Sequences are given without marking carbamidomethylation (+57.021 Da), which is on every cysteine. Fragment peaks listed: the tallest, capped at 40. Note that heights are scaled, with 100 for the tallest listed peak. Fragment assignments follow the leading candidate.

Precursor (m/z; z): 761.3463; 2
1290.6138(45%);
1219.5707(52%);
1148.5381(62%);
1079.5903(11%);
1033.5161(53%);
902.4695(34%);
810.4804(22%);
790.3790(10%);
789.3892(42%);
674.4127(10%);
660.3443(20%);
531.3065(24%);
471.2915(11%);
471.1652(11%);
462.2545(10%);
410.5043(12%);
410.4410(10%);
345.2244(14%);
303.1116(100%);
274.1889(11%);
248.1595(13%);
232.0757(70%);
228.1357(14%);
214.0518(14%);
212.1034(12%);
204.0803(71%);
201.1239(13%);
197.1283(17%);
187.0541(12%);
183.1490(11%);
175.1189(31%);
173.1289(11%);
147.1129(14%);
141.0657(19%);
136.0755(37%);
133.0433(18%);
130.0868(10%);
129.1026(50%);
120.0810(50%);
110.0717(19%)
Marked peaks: 303.1116 b3, 204.0803 a2, 232.0757 b2, 1148.5381 y9, 1033.5161 y8, 1219.5707 y10, 1290.6138 y11, 789.3892 y6, 902.4695 y7, 175.1189 y1, 531.3065 y4, 660.3443 y5, 133.0433 a1, 345.2244 y3, 471.1652 b5-H2O, 274.1889 y2
Shortlist:
- CAAADMLEEWAVR, confident
Mods: only the fixed ones | Molecular formula: C64H100N18O21S2 | Intensity explained: 62% | Bond coverage: 11 of 12 | Residues the ladder does not order: C1-A2

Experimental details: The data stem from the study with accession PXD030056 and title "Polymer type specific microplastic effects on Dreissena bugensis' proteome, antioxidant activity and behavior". Sample organism: Dreissena rostriformis bugensis. Conditions of this sample: material: digestive gland. Enzyme: trypsin. The spectra were recorded on Q Exactive HF-X.